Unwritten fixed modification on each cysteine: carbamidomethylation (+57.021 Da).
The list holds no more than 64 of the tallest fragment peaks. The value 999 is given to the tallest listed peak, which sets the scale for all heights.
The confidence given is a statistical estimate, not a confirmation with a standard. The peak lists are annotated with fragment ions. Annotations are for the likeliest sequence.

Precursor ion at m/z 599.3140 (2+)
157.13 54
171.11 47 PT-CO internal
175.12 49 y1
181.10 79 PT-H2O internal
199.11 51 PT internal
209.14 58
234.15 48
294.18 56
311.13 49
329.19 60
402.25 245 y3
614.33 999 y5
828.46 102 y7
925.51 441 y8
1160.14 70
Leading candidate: ASNPTIPDVQR [99%]
PTMs: none; Molecular formula: C50H84N16O18; Calculated mass: 1196.6149 Da; Cleavages seen: 5 of 10; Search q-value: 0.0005; Observed mass: 1196.613 Da; Order not shown by the fragments: A1-N3, T5-I6, P7-D8, V9-Q10

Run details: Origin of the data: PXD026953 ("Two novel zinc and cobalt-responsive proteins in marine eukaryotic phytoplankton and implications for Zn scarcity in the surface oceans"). Sample details: organism: Thalassiosira pseudonana; strain: CCMP1335; material: whole cells; treatment: cobalt added (no zinc); time: log phase; medium: EDTA-buffered trace metal seawater medium. Enzyme: trypsin. The instrument used was Q Exactive.